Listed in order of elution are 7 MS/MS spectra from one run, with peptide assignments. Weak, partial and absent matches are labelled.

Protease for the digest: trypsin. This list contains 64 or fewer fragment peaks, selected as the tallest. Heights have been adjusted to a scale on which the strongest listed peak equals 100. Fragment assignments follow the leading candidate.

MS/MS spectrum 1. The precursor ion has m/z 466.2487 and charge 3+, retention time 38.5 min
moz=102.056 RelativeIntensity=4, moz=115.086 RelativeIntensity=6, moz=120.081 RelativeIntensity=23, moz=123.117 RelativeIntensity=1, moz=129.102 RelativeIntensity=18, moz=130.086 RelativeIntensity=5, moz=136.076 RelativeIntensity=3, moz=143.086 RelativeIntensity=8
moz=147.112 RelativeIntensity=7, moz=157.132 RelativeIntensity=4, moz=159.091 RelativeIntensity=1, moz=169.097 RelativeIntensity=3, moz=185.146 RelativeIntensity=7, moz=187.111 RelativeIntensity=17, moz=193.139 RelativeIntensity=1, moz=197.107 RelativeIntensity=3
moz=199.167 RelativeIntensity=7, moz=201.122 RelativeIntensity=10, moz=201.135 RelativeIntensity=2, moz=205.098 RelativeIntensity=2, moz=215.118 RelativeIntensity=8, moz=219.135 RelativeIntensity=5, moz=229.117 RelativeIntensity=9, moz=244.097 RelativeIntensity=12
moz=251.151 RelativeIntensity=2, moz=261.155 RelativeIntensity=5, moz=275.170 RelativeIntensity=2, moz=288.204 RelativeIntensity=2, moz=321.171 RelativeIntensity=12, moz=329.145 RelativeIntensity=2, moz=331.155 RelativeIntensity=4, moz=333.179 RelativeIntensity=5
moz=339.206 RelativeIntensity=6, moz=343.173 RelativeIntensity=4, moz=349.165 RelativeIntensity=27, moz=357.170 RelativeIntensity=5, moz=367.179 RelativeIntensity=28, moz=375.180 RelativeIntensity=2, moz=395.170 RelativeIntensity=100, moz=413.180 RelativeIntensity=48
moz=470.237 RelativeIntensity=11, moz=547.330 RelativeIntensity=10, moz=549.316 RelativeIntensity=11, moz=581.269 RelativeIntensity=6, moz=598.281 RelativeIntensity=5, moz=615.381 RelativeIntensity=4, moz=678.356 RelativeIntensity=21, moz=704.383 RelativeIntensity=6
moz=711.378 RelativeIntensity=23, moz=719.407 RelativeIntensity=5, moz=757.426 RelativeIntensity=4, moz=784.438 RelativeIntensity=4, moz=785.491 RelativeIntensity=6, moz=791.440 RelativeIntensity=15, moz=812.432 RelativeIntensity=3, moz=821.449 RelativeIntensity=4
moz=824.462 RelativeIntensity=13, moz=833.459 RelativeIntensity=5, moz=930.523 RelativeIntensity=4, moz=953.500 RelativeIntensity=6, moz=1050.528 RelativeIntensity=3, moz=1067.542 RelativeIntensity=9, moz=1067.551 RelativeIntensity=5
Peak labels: 147.112 -> y1+, 333.179 -> y3+, 470.237 -> y4+, 711.378 -> y6+, 824.462 -> y7+, 953.500 -> y8+, 1067.551 -> y9+, 229.117 -> b2+, 129.102 -> y1-H2O+, 130.086 -> y1-NH3+, 581.269 -> y5-NH3+, 1050.528 -> y9-NH3+, 201.122 -> a2+, 102.056 -> imm E
Proposed peptide: LDVNEILQHADK selected as M+2 - very high, 99%

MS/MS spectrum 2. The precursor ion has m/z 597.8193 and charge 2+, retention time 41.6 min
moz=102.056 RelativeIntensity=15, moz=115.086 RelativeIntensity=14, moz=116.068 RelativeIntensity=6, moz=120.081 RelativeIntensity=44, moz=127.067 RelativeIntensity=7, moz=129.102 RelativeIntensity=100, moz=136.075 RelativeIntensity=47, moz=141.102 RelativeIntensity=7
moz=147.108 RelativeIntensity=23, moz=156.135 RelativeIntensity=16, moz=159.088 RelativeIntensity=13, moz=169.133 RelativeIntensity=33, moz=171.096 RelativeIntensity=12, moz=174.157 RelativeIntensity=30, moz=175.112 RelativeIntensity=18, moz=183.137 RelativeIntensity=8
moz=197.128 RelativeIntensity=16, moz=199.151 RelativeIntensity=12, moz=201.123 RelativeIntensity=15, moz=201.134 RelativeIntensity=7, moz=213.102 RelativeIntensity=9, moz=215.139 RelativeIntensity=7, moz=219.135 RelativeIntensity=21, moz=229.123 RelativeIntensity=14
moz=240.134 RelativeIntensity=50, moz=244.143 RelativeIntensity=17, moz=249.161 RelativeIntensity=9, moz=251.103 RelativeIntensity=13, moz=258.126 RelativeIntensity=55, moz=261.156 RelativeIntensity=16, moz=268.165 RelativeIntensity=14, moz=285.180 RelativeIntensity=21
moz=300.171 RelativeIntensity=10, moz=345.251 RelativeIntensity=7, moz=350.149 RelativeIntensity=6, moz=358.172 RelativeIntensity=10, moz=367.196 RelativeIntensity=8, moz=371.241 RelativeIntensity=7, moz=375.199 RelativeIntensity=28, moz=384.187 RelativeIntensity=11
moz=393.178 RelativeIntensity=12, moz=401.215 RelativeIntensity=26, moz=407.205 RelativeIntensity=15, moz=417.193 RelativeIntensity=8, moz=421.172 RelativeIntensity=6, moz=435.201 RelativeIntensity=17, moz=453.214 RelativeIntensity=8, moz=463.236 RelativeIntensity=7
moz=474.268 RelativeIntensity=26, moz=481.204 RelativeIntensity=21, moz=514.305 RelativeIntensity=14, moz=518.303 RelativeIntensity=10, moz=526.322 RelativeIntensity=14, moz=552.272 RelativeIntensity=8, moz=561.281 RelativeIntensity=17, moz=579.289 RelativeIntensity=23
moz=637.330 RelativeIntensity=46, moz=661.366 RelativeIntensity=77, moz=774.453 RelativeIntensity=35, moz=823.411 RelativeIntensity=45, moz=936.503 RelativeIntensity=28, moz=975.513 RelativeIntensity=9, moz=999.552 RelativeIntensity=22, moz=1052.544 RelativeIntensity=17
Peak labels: 261.156 -> y2+, 375.199 -> y3+, 474.268 -> y4+, 637.330 -> y5+, 823.411 -> y6+, 936.503 -> y7+, 129.102 -> y1-H2O+, 358.172 -> y3-NH3+, 240.134 -> b3-H2O+, 463.236 -> internal-LWY, 136.075 -> imm Y
Proposed peptide: GSILWYVNNK selected as M+1 - very high, 99%

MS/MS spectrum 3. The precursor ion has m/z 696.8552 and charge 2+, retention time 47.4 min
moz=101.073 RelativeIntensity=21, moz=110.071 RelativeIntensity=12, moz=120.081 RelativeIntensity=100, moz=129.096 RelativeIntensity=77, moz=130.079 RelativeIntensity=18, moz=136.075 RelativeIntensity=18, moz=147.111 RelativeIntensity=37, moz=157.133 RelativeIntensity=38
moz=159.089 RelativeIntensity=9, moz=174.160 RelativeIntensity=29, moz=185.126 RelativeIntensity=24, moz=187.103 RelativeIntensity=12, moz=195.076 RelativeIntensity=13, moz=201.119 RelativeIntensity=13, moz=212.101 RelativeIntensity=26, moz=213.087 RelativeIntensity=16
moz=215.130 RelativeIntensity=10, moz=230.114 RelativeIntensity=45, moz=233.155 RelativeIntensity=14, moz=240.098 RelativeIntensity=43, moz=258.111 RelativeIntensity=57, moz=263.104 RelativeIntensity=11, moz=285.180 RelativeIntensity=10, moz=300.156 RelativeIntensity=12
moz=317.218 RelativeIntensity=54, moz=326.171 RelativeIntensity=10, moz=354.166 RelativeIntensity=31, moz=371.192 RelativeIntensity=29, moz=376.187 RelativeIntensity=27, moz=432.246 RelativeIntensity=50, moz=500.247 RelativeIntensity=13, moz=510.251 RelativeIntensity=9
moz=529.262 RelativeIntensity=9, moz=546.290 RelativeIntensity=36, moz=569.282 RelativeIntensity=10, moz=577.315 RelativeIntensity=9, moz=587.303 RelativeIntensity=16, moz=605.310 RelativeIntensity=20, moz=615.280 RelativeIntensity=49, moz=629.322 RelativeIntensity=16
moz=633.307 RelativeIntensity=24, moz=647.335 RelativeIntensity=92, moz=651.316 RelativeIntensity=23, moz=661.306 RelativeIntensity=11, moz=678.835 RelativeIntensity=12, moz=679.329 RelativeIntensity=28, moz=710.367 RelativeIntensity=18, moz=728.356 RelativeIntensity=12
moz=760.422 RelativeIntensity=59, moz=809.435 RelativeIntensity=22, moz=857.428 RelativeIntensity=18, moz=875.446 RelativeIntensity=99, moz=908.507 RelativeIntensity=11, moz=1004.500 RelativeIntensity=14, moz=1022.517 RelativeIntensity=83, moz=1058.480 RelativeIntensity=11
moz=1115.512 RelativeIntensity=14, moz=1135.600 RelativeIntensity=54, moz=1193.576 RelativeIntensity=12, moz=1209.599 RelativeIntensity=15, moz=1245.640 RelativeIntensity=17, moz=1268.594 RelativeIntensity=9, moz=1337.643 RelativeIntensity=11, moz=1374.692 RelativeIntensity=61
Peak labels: 147.111 -> y1+, 317.218 -> y3+, 432.246 -> y4+, 546.290 -> y5+, 647.335 -> y6+, 760.422 -> y7+, 875.446 -> y8+, 1022.517 -> y9+, 1135.600 -> y10+, 258.111 -> b2+, 371.192 -> b3+, 529.262 -> y5-NH3+, 629.322 -> y6-H2O+, 857.428 -> y8-H2O+, 1004.500 -> y9-H2O+, 240.098 -> b2-H2O+, 354.166 -> b3-NH3+, 500.247 -> b4-H2O+, 615.280 -> b5-H2O+, 728.356 -> b6-H2O+, 1058.480 -> b9-H2O+, 1115.512 -> b10-H2O+, 101.073 -> a1+, 230.114 -> a2+, 263.104 -> internal-FD, 376.187 -> internal-LFD, 120.081 -> imm F
Proposed peptide: QELFDITNN(deam)GLK - very high, 99%

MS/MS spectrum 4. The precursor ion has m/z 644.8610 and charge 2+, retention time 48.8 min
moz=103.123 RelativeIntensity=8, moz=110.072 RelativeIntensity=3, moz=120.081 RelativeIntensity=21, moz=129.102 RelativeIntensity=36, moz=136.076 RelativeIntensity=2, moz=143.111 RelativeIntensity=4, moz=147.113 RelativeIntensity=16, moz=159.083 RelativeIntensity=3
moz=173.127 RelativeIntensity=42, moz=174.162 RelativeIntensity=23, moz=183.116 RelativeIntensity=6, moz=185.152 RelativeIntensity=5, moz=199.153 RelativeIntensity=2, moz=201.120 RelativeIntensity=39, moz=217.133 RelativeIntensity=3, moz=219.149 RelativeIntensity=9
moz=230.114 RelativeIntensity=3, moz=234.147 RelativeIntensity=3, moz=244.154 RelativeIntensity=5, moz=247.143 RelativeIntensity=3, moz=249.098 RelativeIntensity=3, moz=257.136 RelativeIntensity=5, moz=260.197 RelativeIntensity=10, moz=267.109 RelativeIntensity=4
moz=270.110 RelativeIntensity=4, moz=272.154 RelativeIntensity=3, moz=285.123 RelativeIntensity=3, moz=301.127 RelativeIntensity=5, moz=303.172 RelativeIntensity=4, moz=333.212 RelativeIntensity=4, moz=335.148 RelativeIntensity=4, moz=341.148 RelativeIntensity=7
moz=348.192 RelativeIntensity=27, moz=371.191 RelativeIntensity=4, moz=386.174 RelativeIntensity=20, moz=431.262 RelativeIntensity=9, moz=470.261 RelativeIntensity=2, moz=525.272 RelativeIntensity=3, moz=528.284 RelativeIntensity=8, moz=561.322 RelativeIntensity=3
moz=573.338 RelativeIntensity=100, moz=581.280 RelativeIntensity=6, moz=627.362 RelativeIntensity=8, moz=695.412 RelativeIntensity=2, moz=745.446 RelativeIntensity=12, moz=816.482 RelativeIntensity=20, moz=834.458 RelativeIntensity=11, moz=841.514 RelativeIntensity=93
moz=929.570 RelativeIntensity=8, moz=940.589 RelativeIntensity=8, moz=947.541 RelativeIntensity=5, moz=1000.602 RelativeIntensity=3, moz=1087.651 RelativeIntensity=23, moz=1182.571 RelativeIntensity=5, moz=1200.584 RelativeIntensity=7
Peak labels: 147.113 -> y1+, 234.147 -> y2+, 333.212 -> y3+, 561.322 -> y5+, 745.446 -> y7+, 816.482 -> y8+, 929.570 -> y9+, 1000.602 -> y10+, 1087.651 -> y11+, 129.102 -> y1-H2O+, 270.110 -> b3-H2O+, 341.148 -> b4-H2O+, 525.272 -> b6-H2O+
Proposed peptide: EASALAIADIVSK selected as M+1 - very high, 99%

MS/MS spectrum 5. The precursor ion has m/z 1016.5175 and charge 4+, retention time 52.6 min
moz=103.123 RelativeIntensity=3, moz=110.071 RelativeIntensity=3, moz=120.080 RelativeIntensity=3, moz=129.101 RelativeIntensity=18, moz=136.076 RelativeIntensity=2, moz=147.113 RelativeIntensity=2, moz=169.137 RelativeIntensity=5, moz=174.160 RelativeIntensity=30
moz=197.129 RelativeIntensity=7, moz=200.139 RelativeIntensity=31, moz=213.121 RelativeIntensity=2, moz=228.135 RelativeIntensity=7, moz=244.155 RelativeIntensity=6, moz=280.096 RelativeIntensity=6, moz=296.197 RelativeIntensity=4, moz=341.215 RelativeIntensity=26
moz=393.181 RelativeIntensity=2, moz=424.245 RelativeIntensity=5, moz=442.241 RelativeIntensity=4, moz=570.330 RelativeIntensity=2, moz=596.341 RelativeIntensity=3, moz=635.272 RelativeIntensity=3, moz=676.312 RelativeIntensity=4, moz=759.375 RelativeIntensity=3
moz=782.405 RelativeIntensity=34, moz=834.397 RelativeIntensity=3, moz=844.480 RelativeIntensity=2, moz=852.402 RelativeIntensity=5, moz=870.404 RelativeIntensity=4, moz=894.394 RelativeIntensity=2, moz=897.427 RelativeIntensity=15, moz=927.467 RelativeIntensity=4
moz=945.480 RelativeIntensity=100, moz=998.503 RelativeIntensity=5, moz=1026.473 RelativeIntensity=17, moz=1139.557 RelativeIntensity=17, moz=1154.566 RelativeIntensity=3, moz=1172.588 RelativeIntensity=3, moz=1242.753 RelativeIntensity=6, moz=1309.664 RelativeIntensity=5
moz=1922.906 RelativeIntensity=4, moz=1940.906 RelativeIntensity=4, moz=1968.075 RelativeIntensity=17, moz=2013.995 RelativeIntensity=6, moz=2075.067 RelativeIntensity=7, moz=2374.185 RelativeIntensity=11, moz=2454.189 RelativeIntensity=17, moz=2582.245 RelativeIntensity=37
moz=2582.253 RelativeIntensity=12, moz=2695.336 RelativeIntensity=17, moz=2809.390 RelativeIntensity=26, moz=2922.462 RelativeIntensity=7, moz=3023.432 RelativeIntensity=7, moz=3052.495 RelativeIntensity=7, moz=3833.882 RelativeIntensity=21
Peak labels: 147.113 -> y1+, 341.215 -> y3+, 570.330 -> y5+, 782.405 -> y7+, 897.427 -> y8+, 1026.473 -> y9+, 1139.557 -> y10+, 1309.664 -> y12+, 1154.566 -> y21++, 3023.432 -> y27+, 3833.882 -> y35+, 228.135 -> b2+, 2809.390 -> b26+, 2922.462 -> b27+, 129.101 -> y1-H2O+, 213.121 -> y4-NH3++, 200.139 -> a2+, 296.197 -> internal-PVV, 596.341 -> internal-PVVQTA, 110.071 -> imm H, 136.076 -> imm Y
Proposed peptide: NIPVVQTASKPWSTDENLAHISYEAGILEDPDQTPPK selected as M+2 - high, 90%

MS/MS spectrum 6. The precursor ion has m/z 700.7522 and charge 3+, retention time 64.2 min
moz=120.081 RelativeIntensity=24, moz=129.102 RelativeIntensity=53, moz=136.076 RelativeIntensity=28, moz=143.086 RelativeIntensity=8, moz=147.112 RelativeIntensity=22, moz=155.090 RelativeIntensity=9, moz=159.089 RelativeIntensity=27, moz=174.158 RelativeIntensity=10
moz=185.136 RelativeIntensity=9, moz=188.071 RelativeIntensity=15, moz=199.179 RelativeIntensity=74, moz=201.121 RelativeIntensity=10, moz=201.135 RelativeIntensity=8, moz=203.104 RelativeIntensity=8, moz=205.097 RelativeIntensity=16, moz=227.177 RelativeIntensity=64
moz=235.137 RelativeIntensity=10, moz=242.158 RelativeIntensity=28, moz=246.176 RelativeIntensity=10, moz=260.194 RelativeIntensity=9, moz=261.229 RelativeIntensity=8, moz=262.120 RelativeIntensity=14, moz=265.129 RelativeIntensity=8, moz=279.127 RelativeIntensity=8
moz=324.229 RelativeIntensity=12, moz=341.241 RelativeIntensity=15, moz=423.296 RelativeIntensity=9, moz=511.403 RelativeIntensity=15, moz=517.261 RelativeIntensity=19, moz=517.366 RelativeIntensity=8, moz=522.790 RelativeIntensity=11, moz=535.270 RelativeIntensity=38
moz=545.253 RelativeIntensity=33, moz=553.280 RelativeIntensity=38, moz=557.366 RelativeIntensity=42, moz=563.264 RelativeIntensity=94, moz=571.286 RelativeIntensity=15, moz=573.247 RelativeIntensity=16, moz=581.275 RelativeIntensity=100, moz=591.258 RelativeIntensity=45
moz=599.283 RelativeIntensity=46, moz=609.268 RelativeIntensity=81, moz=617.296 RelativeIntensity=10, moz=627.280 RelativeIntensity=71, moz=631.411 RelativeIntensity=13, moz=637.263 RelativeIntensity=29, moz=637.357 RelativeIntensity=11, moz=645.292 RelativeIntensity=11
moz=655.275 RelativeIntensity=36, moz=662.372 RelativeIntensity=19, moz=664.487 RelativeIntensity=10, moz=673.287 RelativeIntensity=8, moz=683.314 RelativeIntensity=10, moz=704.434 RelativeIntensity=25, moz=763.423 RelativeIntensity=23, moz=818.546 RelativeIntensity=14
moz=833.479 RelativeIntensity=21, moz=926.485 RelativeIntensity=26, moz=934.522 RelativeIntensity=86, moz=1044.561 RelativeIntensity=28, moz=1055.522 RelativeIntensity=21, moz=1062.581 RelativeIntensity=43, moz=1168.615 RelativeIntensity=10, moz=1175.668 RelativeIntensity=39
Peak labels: 147.112 -> y1+, 246.176 -> y2+, 662.372 -> y6+, 763.423 -> y7+, 926.485 -> y8+, 1055.522 -> y9+, 1168.615 -> y10+, 664.487 -> b6+, 818.546 -> b8+, 129.102 -> y1-H2O+, 324.229 -> b6-NH3++, 136.076 -> imm Y
Proposed peptide: LKPLLVPGILEYTTISDVK selected as M+1 - high, 90%

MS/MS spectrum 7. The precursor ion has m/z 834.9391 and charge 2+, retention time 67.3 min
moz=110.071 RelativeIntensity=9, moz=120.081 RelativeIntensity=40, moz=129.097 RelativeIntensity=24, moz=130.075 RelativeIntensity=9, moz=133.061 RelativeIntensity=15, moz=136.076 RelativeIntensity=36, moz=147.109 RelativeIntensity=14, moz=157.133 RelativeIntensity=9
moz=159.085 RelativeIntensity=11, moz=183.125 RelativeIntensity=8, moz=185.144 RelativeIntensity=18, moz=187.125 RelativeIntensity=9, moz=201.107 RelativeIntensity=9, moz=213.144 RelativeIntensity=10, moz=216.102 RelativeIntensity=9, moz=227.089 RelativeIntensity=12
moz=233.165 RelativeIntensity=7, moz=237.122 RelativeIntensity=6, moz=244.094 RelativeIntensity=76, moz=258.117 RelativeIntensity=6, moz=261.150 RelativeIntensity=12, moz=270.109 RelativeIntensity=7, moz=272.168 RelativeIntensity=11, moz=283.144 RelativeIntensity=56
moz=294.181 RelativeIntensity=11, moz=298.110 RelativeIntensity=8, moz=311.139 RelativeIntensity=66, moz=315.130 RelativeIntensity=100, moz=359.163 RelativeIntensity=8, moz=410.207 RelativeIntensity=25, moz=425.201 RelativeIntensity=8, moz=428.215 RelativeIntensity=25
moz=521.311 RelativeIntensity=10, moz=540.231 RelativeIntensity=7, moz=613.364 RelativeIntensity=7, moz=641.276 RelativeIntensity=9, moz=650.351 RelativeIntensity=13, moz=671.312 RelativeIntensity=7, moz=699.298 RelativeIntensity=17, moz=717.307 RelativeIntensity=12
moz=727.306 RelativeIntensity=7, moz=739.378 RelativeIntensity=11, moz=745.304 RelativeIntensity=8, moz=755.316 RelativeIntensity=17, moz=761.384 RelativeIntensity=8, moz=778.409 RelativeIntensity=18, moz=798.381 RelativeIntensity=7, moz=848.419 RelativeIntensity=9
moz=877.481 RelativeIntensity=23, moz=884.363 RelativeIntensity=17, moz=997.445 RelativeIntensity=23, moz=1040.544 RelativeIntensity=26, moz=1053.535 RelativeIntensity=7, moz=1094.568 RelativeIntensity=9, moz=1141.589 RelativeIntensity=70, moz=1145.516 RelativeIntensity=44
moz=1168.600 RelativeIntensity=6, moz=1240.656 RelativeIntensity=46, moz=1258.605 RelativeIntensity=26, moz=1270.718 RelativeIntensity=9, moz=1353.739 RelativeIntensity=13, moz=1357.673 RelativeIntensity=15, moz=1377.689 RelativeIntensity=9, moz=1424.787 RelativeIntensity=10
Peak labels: no ion series assigned
Proposed peptide: not identified